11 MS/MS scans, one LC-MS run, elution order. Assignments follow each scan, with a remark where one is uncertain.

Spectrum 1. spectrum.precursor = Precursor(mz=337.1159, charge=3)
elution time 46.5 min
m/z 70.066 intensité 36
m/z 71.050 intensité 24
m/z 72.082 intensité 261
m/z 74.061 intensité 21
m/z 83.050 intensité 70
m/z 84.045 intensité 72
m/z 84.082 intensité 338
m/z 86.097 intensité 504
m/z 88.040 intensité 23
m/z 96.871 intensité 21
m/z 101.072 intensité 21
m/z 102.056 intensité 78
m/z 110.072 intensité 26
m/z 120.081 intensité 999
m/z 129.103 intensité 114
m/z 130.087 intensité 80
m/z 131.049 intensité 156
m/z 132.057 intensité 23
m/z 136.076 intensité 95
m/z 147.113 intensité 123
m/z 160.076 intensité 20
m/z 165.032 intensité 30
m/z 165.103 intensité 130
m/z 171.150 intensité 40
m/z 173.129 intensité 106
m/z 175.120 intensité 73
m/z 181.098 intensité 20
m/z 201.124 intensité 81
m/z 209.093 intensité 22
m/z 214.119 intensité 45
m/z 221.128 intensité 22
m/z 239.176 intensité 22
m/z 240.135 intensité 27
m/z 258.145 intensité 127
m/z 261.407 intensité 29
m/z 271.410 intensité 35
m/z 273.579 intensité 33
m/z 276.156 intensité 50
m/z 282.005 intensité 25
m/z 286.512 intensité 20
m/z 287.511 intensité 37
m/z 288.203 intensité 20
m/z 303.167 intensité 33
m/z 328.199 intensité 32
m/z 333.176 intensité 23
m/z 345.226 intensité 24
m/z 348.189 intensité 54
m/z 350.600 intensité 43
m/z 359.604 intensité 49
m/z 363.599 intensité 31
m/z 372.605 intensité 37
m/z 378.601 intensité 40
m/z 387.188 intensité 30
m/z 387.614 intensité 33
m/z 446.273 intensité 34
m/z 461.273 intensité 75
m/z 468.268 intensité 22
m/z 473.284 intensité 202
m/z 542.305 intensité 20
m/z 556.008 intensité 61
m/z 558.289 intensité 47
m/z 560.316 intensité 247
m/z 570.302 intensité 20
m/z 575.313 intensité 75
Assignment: unassigned

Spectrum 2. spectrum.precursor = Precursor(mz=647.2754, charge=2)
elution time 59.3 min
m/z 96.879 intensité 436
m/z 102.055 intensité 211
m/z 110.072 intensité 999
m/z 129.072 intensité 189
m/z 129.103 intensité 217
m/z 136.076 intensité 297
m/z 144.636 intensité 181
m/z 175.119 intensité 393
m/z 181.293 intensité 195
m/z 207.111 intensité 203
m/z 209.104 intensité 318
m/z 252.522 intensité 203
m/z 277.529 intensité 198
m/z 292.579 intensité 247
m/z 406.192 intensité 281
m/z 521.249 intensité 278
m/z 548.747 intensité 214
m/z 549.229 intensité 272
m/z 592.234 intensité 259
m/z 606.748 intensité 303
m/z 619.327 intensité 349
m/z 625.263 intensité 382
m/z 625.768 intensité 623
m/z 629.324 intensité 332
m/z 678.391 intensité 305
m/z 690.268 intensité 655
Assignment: not identified

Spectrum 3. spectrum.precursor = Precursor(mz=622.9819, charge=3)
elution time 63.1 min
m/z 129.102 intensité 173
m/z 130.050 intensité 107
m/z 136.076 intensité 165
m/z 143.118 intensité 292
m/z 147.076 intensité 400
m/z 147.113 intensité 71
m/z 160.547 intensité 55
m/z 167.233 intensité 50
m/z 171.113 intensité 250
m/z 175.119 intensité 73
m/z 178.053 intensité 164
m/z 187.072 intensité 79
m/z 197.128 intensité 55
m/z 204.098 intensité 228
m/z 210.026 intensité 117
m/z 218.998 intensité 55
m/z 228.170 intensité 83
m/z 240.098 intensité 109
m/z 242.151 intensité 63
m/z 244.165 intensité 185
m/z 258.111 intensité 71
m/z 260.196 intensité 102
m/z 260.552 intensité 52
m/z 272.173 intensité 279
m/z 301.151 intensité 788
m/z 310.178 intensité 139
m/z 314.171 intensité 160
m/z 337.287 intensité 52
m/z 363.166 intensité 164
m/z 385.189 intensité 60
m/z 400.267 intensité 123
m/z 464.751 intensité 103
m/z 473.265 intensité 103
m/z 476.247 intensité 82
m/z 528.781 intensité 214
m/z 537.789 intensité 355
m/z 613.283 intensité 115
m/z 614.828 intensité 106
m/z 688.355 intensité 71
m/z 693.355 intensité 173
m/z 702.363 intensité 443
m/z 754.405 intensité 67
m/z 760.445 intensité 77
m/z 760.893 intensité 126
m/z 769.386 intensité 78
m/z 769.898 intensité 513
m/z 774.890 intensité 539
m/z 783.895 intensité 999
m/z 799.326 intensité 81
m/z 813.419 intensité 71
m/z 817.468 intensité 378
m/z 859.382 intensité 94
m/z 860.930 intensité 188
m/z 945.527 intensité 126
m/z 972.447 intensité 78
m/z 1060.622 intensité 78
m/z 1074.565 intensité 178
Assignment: unknown

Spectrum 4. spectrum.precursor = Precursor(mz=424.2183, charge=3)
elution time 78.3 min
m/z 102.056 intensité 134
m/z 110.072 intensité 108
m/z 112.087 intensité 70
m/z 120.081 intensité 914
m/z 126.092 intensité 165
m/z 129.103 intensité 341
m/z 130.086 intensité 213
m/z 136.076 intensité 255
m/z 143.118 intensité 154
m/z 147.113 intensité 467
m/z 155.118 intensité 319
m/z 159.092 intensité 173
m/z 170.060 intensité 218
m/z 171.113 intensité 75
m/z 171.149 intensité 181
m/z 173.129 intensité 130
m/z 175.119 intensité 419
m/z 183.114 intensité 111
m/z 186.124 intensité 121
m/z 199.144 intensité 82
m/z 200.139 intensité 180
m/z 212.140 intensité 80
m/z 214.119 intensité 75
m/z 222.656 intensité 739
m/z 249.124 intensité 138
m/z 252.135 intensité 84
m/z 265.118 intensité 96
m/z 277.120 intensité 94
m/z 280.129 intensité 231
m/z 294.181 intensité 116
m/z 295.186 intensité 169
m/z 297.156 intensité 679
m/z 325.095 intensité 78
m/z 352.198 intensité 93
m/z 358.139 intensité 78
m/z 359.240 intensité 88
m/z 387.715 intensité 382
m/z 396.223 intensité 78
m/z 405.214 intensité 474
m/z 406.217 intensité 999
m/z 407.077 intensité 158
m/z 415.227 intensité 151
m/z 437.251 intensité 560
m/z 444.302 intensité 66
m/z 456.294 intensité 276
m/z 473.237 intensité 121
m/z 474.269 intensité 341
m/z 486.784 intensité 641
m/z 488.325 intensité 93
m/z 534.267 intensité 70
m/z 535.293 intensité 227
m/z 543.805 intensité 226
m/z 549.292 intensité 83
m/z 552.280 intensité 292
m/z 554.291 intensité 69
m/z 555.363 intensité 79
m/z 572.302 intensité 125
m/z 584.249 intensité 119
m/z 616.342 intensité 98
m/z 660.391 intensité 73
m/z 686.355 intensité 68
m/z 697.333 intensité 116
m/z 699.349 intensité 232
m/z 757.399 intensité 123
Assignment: NKETVFEFTR
Certainty: 0.65
Runners-up: something else 0.35
Fragment assignments:
175.119: y1
552.280: y4
699.349: y5
473.237: b4
572.302: b5
534.267: y4-H2O
554.291: b5-H2O
102.056: imm(E)
112.087: imm(R-NH3)
120.081: imm(F)

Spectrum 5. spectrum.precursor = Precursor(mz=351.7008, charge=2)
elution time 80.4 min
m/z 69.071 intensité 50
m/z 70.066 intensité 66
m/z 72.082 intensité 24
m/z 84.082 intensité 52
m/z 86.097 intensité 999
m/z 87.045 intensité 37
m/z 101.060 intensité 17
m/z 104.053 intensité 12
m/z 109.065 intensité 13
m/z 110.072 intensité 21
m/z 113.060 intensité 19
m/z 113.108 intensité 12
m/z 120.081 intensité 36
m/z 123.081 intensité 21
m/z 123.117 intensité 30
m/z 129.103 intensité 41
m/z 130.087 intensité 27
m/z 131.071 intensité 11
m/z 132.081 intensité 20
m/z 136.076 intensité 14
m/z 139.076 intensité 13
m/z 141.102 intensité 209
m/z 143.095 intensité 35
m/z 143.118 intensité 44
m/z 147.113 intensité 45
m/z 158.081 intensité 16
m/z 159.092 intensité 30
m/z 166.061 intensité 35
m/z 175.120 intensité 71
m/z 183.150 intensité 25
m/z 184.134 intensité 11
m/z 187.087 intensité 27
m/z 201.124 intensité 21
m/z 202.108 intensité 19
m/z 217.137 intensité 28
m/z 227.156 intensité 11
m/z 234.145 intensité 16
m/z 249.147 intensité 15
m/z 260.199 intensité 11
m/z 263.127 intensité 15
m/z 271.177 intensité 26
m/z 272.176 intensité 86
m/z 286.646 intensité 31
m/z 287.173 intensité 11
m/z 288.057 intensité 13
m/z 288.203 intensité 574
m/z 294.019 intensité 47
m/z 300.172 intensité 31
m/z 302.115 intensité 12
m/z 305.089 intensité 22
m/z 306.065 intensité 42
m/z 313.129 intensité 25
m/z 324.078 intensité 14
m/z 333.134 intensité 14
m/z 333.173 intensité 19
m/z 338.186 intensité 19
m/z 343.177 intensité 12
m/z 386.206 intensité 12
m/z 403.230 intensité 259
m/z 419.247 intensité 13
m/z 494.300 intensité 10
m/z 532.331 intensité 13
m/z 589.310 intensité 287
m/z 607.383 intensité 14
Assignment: no confident match

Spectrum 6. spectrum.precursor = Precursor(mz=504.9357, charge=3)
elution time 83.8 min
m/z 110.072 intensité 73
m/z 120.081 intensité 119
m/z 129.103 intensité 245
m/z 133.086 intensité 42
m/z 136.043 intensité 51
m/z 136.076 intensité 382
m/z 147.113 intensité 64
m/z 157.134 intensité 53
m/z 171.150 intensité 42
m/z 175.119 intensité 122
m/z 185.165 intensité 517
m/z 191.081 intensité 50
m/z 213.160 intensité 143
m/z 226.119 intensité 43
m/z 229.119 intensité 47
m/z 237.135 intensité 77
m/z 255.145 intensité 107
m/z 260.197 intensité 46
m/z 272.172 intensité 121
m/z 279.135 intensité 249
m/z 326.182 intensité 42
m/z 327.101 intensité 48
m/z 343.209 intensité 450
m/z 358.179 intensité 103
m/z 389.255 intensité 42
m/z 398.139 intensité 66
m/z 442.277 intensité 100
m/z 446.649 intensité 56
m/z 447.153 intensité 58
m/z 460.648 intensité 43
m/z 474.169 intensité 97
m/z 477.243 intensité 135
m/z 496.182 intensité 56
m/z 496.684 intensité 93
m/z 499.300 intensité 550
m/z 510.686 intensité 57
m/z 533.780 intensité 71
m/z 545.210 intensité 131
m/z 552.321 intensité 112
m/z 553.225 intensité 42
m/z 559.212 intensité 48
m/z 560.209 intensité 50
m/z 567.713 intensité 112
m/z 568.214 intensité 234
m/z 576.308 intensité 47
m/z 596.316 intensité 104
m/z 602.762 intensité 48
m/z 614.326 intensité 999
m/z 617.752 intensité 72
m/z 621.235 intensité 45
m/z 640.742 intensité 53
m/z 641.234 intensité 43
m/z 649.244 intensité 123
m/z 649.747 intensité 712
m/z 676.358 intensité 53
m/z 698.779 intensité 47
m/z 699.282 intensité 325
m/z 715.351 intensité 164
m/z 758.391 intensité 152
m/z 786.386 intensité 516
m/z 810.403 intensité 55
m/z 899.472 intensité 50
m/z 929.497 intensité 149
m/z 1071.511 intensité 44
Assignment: not identified

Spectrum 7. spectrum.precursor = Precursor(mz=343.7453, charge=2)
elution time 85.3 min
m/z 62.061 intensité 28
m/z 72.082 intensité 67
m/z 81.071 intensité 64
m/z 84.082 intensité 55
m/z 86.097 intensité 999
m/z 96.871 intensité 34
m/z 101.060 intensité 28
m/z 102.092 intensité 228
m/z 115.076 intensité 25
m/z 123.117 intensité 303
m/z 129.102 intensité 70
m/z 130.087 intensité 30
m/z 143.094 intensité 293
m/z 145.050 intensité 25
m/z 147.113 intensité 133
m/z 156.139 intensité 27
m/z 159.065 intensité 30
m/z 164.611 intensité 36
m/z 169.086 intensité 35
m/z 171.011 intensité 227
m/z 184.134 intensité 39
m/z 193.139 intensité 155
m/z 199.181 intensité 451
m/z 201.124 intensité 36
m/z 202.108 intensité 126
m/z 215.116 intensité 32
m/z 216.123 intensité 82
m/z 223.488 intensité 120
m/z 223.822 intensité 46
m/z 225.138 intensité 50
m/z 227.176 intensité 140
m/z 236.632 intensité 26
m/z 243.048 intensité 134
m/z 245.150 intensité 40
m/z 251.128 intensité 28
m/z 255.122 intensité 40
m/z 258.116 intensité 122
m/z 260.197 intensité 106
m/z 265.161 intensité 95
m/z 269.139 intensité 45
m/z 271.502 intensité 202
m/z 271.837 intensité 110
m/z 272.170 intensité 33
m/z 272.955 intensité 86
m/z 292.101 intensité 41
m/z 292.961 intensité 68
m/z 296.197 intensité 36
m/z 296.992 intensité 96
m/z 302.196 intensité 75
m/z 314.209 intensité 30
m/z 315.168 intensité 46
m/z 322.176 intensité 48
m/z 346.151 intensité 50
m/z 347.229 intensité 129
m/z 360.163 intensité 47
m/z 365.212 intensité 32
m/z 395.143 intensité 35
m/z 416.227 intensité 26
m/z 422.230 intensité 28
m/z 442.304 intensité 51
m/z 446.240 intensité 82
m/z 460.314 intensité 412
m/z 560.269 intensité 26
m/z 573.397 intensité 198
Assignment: not identified

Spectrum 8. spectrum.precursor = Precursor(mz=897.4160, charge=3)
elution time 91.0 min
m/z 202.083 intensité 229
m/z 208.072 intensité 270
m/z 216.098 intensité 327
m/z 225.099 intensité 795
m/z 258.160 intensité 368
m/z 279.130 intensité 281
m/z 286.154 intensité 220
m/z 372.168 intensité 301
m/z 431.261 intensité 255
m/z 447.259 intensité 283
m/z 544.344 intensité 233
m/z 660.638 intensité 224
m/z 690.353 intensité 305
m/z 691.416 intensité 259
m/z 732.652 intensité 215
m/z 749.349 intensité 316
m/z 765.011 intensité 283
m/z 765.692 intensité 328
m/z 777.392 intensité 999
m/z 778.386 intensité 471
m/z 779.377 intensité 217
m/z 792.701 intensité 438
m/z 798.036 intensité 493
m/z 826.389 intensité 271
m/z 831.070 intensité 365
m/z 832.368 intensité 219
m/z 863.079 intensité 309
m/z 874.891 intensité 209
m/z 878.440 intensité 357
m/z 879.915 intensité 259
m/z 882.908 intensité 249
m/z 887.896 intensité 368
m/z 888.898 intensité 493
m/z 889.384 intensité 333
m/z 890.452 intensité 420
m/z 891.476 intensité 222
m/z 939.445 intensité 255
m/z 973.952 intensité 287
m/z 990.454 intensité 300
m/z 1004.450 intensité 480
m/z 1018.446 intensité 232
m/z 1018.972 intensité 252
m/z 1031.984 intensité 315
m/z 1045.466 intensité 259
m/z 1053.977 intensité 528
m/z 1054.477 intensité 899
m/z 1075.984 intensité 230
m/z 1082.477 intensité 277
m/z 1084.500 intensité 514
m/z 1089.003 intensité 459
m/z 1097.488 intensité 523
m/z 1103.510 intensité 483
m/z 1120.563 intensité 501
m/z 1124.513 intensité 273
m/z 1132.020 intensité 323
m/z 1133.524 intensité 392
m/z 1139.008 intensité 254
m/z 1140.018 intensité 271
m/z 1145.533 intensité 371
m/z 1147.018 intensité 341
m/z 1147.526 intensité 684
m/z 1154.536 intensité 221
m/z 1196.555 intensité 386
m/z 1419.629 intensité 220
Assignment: not identified

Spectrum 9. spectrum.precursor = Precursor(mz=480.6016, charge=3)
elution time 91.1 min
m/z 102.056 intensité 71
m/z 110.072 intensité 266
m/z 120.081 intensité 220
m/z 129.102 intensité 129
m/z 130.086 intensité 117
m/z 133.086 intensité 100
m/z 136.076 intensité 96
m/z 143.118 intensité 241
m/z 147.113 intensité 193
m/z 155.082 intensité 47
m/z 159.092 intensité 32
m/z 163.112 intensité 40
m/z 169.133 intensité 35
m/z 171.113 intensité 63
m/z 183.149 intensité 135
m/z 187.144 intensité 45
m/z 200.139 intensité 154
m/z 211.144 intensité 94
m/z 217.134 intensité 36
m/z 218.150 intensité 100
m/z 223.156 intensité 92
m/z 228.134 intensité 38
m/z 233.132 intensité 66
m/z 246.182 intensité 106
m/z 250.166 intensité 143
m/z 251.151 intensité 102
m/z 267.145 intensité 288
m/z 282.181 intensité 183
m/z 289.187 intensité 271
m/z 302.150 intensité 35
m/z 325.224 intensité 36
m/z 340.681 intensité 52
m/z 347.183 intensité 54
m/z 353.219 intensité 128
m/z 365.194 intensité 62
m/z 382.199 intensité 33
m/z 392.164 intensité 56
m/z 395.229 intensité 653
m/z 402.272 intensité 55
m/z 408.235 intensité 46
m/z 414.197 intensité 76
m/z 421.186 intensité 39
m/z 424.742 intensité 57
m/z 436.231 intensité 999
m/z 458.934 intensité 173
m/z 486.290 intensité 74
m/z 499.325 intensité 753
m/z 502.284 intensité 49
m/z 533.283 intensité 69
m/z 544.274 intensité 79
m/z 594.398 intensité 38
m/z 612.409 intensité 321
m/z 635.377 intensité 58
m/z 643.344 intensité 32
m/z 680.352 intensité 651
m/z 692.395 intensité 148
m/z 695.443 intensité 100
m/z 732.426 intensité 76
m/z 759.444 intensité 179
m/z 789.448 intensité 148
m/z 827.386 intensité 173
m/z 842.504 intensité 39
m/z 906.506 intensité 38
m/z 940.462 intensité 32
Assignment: no confident match

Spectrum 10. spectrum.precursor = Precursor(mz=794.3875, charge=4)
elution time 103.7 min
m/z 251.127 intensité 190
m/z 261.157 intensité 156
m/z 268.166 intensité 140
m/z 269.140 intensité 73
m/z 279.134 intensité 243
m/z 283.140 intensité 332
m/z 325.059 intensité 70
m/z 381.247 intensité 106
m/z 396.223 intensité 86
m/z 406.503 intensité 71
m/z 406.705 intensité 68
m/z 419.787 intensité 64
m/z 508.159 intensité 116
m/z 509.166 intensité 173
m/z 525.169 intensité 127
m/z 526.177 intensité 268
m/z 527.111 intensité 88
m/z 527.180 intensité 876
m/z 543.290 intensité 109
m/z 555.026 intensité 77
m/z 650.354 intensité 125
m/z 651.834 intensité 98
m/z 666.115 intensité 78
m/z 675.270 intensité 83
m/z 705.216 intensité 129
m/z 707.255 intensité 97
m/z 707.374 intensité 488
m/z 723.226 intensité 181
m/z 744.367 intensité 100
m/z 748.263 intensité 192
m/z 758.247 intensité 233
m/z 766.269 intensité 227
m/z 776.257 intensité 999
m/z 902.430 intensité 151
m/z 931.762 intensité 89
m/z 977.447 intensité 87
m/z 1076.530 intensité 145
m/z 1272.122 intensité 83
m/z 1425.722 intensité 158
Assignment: none found

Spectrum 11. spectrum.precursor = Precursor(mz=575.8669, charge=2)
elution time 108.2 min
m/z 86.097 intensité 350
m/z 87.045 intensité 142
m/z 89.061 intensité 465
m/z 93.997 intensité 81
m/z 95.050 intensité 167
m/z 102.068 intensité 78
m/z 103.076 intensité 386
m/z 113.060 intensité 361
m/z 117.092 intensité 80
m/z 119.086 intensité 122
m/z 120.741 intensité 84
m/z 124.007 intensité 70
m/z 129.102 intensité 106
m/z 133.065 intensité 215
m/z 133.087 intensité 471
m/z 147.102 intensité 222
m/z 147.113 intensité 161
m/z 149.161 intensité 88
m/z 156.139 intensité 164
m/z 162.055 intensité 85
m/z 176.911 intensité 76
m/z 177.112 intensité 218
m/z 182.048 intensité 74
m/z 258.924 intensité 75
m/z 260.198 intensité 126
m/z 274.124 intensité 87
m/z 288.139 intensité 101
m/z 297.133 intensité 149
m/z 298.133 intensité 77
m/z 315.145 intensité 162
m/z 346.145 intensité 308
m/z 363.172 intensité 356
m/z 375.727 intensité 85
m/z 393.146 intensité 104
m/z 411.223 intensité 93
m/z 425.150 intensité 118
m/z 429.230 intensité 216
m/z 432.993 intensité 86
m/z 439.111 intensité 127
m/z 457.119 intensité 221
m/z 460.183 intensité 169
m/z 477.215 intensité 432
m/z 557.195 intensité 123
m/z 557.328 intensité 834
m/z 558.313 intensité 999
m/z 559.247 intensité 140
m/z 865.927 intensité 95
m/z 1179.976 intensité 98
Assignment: no reliable match

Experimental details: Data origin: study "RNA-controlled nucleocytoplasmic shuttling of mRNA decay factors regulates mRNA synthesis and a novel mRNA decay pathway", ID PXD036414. The biological source of the sample is Saccharomyces cerevisiae. Conditions of this sample: treatment: anti-FLAG pull-down (bait Xrn1-FLAG); extract: SDS-PAGE in-gel tryptic digest. Peptides were produced with trypsin as the protease. MS/MS on Q Exactive, fragmentation by HCD.